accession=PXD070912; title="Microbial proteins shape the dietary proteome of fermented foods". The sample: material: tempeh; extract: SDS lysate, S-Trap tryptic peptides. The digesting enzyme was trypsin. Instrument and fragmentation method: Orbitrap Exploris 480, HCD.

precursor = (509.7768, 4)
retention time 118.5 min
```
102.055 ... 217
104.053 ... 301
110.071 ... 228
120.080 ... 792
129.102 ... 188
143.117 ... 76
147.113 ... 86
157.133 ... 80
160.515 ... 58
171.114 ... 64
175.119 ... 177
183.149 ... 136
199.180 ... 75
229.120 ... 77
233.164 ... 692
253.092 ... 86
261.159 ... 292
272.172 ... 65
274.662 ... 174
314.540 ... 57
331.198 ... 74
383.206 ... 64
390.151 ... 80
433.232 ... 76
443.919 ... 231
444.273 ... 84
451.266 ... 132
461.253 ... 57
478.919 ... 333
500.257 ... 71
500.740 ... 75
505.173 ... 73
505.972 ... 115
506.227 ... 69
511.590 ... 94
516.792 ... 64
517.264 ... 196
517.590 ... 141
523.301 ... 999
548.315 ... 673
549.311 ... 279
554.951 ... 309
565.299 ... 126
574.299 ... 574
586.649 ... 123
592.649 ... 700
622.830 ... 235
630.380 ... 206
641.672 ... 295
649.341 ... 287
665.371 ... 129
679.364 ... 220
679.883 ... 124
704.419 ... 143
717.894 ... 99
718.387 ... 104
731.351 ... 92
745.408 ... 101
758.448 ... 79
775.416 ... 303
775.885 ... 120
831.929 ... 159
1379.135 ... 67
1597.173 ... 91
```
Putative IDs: unknown
Measured neutral mass: 2035.078 Da